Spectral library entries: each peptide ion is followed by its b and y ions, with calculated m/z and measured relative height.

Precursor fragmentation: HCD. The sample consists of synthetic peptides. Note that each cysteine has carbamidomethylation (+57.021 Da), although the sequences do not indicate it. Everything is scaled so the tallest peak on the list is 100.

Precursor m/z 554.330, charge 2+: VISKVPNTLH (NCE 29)
- MZ = 156.077 | height = 100 | id = y1
- MZ = 213.160 | height = 30 | id = b2
- MZ = 269.161 | height = 9 | id = y2
- MZ = 300.192 | height = 7 | id = b3
- MZ = 370.208 | height = 4 | id = y3
- MZ = 404.737 | height = 5 | id = y7++
- MZ = 428.287 | height = 11 | id = b4
- MZ = 448.253 | height = 26 | id = y8++
- MZ = 504.795 | height = 11 | id = y9++
- MZ = 527.355 | height = 23 | id = b5
- MZ = 581.304 | height = 75 | id = y5
- MZ = 624.408 | height = 4 | id = b6
- MZ = 680.373 | height = 23 | id = y6
- MZ = 808.468 | height = 5 | id = y7
- MZ = 839.499 | height = 9 | id = b8
- MZ = 895.500 | height = 47 | id = y8
- MZ = 952.583 | height = 12 | id = b9
- MZ = 1008.584 | height = 2 | id = y9

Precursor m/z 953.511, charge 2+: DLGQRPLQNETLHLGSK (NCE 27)
- MZ = 404.250 | height = 33 | id = y4
- MZ = 541.309 | height = 50 | id = y5
- MZ = 751.889 | height = 67 | id = b13++
- MZ = 808.431 | height = 67 | id = b14++
- MZ = 836.942 | height = 33 | id = b15++
- MZ = 880.458 | height = 33 | id = b16++
- MZ = 895.997 | height = 100 | id = y16++
- MZ = 1365.712 | height = 50 | id = b12
- MZ = 1502.771 | height = 17 | id = b13

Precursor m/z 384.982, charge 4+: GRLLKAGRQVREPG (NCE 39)
- MZ = 173.092 | height = 40 | id = y2
- MZ = 214.130 | height = 100 | id = b2
- MZ = 320.219 | height = 3 | id = b6++
- MZ = 327.214 | height = 48 | id = b3
- MZ = 412.598 | height = 2 | id = b11+++
- MZ = 421.236 | height = 2 | id = y7++
- MZ = 426.780 | height = 2 | id = b8++
- MZ = 440.298 | height = 21 | id = b4
- MZ = 449.746 | height = 19 | id = y8++
- MZ = 458.236 | height = 7 | id = y4
- MZ = 485.265 | height = 97 | id = y9++
- MZ = 540.343 | height = 1 | id = b10++
- MZ = 549.312 | height = 28 | id = y10++
- MZ = 557.304 | height = 9 | id = y5
- MZ = 568.393 | height = 5 | id = b5
- MZ = 605.854 | height = 2 | id = y11++
- MZ = 685.363 | height = 11 | id = y6

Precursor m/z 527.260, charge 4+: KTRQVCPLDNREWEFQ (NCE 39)
- MZ = 147.076 | height = 100 | id = y1
- MZ = 257.658 | height = 2 | id = b4++
- MZ = 294.145 | height = 17 | id = y2
- MZ = 307.193 | height = 9 | id = b5++
- MZ = 386.251 | height = 5 | id = b3
- MZ = 387.208 | height = 28 | id = b6++
- MZ = 435.734 | height = 9 | id = b7++
- MZ = 492.276 | height = 5 | id = b8++
- MZ = 499.925 | height = 6 | id = b12+++
- MZ = 514.310 | height = 3 | id = b4
- MZ = 549.790 | height = 6 | id = b9++
- MZ = 561.951 | height = 5 | id = b13+++
- MZ = 604.965 | height = 3 | id = b14+++
- MZ = 613.378 | height = 9 | id = b5
- MZ = 684.862 | height = 8 | id = b11++
- MZ = 749.383 | height = 26 | id = b12++
- MZ = 773.409 | height = 5 | id = b6
- MZ = 842.423 | height = 21 | id = b13++
- MZ = 906.944 | height = 30 | id = b14++
- MZ = 1098.572 | height = 13 | id = b9

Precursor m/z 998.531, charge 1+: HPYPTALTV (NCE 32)
- MZ = 219.134 | height = 11 | id = y2
- MZ = 235.119 | height = 100 | id = b2
- MZ = 398.182 | height = 74 | id = b3
- MZ = 495.235 | height = 4 | id = b4
- MZ = 596.283 | height = 4 | id = b5
- MZ = 601.356 | height = 95 | id = y6
- MZ = 667.320 | height = 7 | id = b6
- MZ = 764.419 | height = 59 | id = y7
- MZ = 780.404 | height = 16 | id = b7
- MZ = 861.472 | height = 29 | id = y8
- MZ = 881.452 | height = 23 | id = b8

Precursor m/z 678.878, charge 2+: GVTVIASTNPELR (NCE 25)
- MZ = 157.097 | height = 3 | id = b2
- MZ = 175.119 | height = 3 | id = y1
- MZ = 258.145 | height = 18 | id = b3
- MZ = 288.203 | height = 3 | id = y2
- MZ = 357.213 | height = 29 | id = b4
- MZ = 470.297 | height = 14 | id = b5
- MZ = 500.775 | height = 5 | id = y9++
- MZ = 514.298 | height = 18 | id = y4
- MZ = 541.334 | height = 10 | id = b6
- MZ = 550.309 | height = 3 | id = y10++
- MZ = 600.833 | height = 3 | id = y11++
- MZ = 628.341 | height = 16 | id = y5
- MZ = 729.389 | height = 22 | id = y6
- MZ = 816.421 | height = 61 | id = y7
- MZ = 843.457 | height = 1 | id = b9
- MZ = 887.458 | height = 100 | id = y8
- MZ = 1000.542 | height = 65 | id = y9
- MZ = 1099.611 | height = 9 | id = y10
- MZ = 1200.658 | height = 2 | id = y11

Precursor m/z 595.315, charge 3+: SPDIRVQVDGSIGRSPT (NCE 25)
- MZ = 120.066 | height = 2 | id = y1
- MZ = 185.092 | height = 20 | id = b2
- MZ = 217.118 | height = 13 | id = y2
- MZ = 300.119 | height = 13 | id = b3
- MZ = 304.150 | height = 2 | id = y3
- MZ = 315.682 | height = 18 | id = y6++
- MZ = 359.198 | height = 9 | id = y7++
- MZ = 387.709 | height = 4 | id = y8++
- MZ = 398.719 | height = 38 | id = b7++
- MZ = 413.203 | height = 4 | id = b4
- MZ = 445.222 | height = 2 | id = y9++
- MZ = 448.253 | height = 24 | id = b8++
- MZ = 460.251 | height = 4 | id = y4
- MZ = 494.757 | height = 4 | id = y10++
- MZ = 505.767 | height = 38 | id = b9++
- MZ = 517.273 | height = 100 | id = y5
- MZ = 534.278 | height = 18 | id = b10++
- MZ = 569.304 | height = 13 | id = b5
- MZ = 577.794 | height = 18 | id = b11++
- MZ = 630.357 | height = 33 | id = y6
- MZ = 634.336 | height = 7 | id = b12++
- MZ = 668.373 | height = 7 | id = b6
- MZ = 686.371 | height = 20 | id = y13++
- MZ = 717.389 | height = 16 | id = y7
- MZ = 740.897 | height = 4 | id = b14++
- MZ = 742.913 | height = 22 | id = y14++
- MZ = 774.410 | height = 38 | id = y8
- MZ = 784.413 | height = 9 | id = b15++
- MZ = 796.431 | height = 16 | id = b7
- MZ = 800.426 | height = 67 | id = y15++
- MZ = 848.952 | height = 7 | id = y16++
- MZ = 889.437 | height = 31 | id = y9
- MZ = 895.500 | height = 9 | id = b8
- MZ = 988.506 | height = 7 | id = y10
- MZ = 1010.527 | height = 4 | id = b9
- MZ = 1067.548 | height = 4 | id = b10
- MZ = 1154.580 | height = 9 | id = b11

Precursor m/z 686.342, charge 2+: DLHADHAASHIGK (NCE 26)
- MZ = 204.134 | height = 29 | id = y2
- MZ = 317.218 | height = 28 | id = y3
- MZ = 366.177 | height = 50 | id = b3
- MZ = 437.214 | height = 19 | id = b4
- MZ = 454.277 | height = 13 | id = y4
- MZ = 528.236 | height = 45 | id = b10++
- MZ = 552.241 | height = 23 | id = b5
- MZ = 572.286 | height = 100 | id = y11++
- MZ = 584.778 | height = 31 | id = b11++
- MZ = 612.346 | height = 11 | id = y6
- MZ = 613.289 | height = 28 | id = b12++
- MZ = 628.828 | height = 62 | id = y12++
- MZ = 683.383 | height = 12 | id = y7
- MZ = 689.300 | height = 9 | id = b6
- MZ = 760.337 | height = 9 | id = b7
- MZ = 820.442 | height = 31 | id = y8
- MZ = 831.374 | height = 18 | id = b8
- MZ = 918.406 | height = 8 | id = b9
- MZ = 935.469 | height = 35 | id = y9
- MZ = 1006.506 | height = 30 | id = y10
- MZ = 1055.465 | height = 22 | id = b10
- MZ = 1168.549 | height = 27 | id = b11

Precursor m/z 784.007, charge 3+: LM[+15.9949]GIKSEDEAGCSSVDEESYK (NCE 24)
- MZ = 147.113 | height = 6 | id = y1
- MZ = 261.127 | height = 17 | id = b2
- MZ = 310.176 | height = 7 | id = y2
- MZ = 318.148 | height = 6 | id = b3
- MZ = 397.208 | height = 14 | id = y3
- MZ = 431.232 | height = 10 | id = b4
- MZ = 435.198 | height = 3 | id = y7++
- MZ = 445.718 | height = 6 | id = b8++
- MZ = 478.714 | height = 2 | id = y8++
- MZ = 510.239 | height = 19 | id = b9++
- MZ = 522.230 | height = 6 | id = y9++
- MZ = 526.251 | height = 11 | id = y4
- MZ = 545.758 | height = 36 | id = b10++
- MZ = 559.327 | height = 3 | id = b5
- MZ = 574.269 | height = 22 | id = b11++
- MZ = 602.245 | height = 29 | id = y10++
- MZ = 630.756 | height = 11 | id = y11++
- MZ = 646.359 | height = 2 | id = b6
- MZ = 654.284 | height = 20 | id = b12++
- MZ = 655.293 | height = 22 | id = y5
- MZ = 666.275 | height = 10 | id = y12++
- MZ = 697.800 | height = 7 | id = b13++
- MZ = 730.796 | height = 1 | id = y13++
- MZ = 741.316 | height = 7 | id = b14++
- MZ = 770.320 | height = 77 | id = y6
- MZ = 775.402 | height = 4 | id = b7
- MZ = 790.850 | height = 3 | id = b15++
- MZ = 848.364 | height = 3 | id = b16++
- MZ = 869.389 | height = 46 | id = y7
- MZ = 890.429 | height = 7 | id = b8
- MZ = 912.885 | height = 2 | id = b17++
- MZ = 956.421 | height = 67 | id = y8
- MZ = 960.394 | height = 6 | id = y17++
- MZ = 977.406 | height = 4 | id = b18++
- MZ = 1019.471 | height = 23 | id = b9
- MZ = 1020.922 | height = 2 | id = b19++
- MZ = 1043.453 | height = 100 | id = y9
- MZ = 1045.447 | height = 40 | id = y19++
- MZ = 1090.509 | height = 26 | id = b10
- MZ = 1118.965 | height = 5 | id = y20++
- MZ = 1147.530 | height = 27 | id = b11
- MZ = 1203.483 | height = 20 | id = y10
- MZ = 1260.505 | height = 29 | id = y11
- MZ = 1307.561 | height = 5 | id = b12
- MZ = 1331.542 | height = 7 | id = y12

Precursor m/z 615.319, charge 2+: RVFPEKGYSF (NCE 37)
- MZ = 166.086 | height = 38 | id = y1
- MZ = 253.118 | height = 54 | id = y2
- MZ = 256.177 | height = 10 | id = b2
- MZ = 315.174 | height = 3 | id = b5++
- MZ = 379.221 | height = 2 | id = b6++
- MZ = 403.245 | height = 83 | id = b3
- MZ = 407.732 | height = 39 | id = b7++
- MZ = 416.182 | height = 2 | id = y3
- MZ = 489.264 | height = 11 | id = b8++
- MZ = 500.298 | height = 6 | id = b4
- MZ = 532.780 | height = 10 | id = b9++
- MZ = 629.341 | height = 100 | id = b5
- MZ = 757.436 | height = 58 | id = b6
- MZ = 814.457 | height = 46 | id = b7
- MZ = 827.393 | height = 7 | id = y7
- MZ = 974.462 | height = 3 | id = y8
- MZ = 977.520 | height = 11 | id = b8
- MZ = 1064.552 | height = 3 | id = b9